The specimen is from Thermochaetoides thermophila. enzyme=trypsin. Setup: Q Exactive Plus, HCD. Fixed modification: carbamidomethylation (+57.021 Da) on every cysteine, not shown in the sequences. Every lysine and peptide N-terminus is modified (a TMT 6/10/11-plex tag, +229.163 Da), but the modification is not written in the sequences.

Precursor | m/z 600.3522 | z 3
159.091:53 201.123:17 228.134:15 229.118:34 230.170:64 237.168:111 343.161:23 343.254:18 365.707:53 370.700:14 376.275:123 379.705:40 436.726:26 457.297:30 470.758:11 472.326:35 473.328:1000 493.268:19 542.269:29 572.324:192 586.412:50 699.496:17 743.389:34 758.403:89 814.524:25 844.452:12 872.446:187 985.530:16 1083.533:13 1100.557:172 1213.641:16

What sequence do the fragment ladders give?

Precursor at m/z 600.3522 and 3+, hence neutral mass 1798.035 Da.

y series, C-terminal end first, starting from the mass of water plus a proton (19.018):
y1 376.275: +357.257 = K(+229.16)
y2 473.328: +97.053 = P
y3 586.412: +113.084 = L/I
y4 699.496: +113.084 = L/I
y5 814.524: +115.028 = D
Remaining mass between the last y ion and MH+: 984.52 = a stretch that the mass alone does not identify

b series (read from the N-terminus; start 1.007, a proton):
b1 343.254: +342.247 = L/I with the terminal +229.16
b2 457.297: +114.043 = N
b3 572.324: +115.027 = D
b4 758.403: +186.079 = W
b5 872.446: +114.043 = N
b6 985.530: +113.084 = L/I
b7 1100.557: +115.027 = D
b8 1213.641: +113.084 = L/I
(MH+ - H2O) less the final b ion: 567.39 = a stretch that the mass alone does not identify

This spectrum was matched to LNDWNIDLIPK, which has a computed mass of 1798.039 Da. The masses do not tell L from I, so that choice is not read from the ladders.

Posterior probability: 0.99
Explained peaks: {"376.275": "y1 +K", "473.328": "y2 +P", "237.168": "y2^2", "586.412": "y3 +I", "699.496": "y4 +L", "814.524": "y5 +D", "343.254": "b1 +L", "457.297": "b2 +N", "572.324": "b3 +D", "758.403": "b4 +W", "872.446": "b5 +N", "985.530": "b6 +I", "1100.557": "b7 +D", "1213.641": "b8 +L", "1083.533": "b7-NH3", "844.452": "a5", "201.123": "ID-CO internal", "228.134": "NI internal", "229.118": "ID internal", "343.161": "NID internal", "159.091": "immonium W", "230.170": "whole tag"}